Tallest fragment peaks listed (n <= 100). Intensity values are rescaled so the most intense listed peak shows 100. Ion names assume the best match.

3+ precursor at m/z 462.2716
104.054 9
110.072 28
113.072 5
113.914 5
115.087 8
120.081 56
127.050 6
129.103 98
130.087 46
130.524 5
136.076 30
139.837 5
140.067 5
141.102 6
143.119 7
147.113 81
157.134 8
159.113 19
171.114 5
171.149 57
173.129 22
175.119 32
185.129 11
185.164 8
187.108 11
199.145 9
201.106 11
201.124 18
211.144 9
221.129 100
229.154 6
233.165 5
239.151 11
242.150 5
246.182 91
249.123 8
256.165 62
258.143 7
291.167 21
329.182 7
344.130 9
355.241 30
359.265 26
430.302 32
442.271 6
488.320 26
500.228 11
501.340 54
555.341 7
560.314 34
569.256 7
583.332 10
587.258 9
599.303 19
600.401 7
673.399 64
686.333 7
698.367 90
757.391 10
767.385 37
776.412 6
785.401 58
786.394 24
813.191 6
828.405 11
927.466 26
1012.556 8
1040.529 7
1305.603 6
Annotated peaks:
mz,ion
147.11,y1 +K
246.18,y2 +V
359.27,y3 +I
430.30,y4 +A
501.34,y5 +A
600.40,y6 +V
199.15,b2 +VV
355.24,b3 +R
583.33,b5 +PM
698.37,b6 +D
785.40,b7 +S
129.10,y1-18
130.09,y1-17
229.15,y2-17
1012.56,y10-18
767.39,b7-18
171.15,a2
555.34,a5
143.12,VA-28 internal
157.13,AI-28 internal
159.11,SV-28 internal
171.11,VA internal
185.13,AI internal
187.11,SV internal
242.15,VAA internal
256.17,AAI internal
258.14,SVA internal
329.18,SVAA internal
344.13,PMD internal
500.23,RPMD internal
104.05,M immonium
Peptide: VVRPMDSVAAIVK
Match confidence: 99%
Elemental formula: C61H109N17O17S
Monoisotopic mass: 1383.7908 Da
Precursor mass error: +1.6 ppm
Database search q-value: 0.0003
Taxon: Neurospora crassa

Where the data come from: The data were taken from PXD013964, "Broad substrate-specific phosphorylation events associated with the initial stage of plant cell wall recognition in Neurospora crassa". Sample organism: Neurospora crassa. Sample conditions: strain: FGSC 2489; genotype: wild type; medium: Vogel's salts, pre-grown on 2% sucrose; treatment: D-xylose; dose: 2 mM; time: 2 minute. Digestion protease: trypsin. The mass spectrometer was Q Exactive.